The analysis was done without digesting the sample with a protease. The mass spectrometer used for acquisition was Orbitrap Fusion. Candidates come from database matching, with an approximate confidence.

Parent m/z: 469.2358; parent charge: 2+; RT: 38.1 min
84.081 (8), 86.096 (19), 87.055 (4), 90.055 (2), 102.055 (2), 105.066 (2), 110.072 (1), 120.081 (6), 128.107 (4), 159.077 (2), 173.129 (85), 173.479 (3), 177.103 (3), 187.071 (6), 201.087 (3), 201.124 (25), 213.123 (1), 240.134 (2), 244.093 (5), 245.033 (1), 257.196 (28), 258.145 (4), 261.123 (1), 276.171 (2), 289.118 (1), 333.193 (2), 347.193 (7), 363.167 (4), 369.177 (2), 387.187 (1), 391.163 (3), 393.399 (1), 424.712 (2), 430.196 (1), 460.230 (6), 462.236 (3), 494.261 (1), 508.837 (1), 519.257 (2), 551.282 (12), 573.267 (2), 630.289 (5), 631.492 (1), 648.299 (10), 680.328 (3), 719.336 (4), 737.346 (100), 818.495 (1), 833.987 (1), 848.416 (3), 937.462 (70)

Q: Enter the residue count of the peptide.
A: It contains 9 residues.

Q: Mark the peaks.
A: 90.055 -> y1 +A | 347.193 -> y3 +KE | 494.261 -> y4 +F | 551.282 -> y5 +G | 680.328 -> y6 +E | 737.346 -> y7 +G | 369.177 -> y7 2+ | 201.124 -> b2 +SI | 258.145 -> b3 +G | 387.187 -> b4 +E | 848.416 -> b8 | 424.712 -> b8 2+ | 201.087 -> y2-H2O | 719.336 -> y7-H2O | 240.134 -> b3-H2O | 573.267 -> b6-H2O | 173.129 -> a2 | 460.230 -> p-H2O 2+ | 937.462 -> p | 159.077 -> int(GE-CO) | 187.071 -> int(GE) | 244.093 -> int(GEG) | 276.171 -> int(FK) | 333.193 -> int(GFK) | 391.163 -> int(GEGF) | 462.236 -> int(EGFK) | 84.081 -> Imm-K-NH3 | 86.096 -> Imm-L/I | 102.055 -> Imm-E | 120.081 -> Imm-F

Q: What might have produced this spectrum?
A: SIGEGFKEA
Certainty: 0.98

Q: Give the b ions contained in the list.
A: b2, b3, b4 and b8.

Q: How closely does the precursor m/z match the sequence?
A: The m/z calculates to 469.2349, so the error is +1.9 ppm.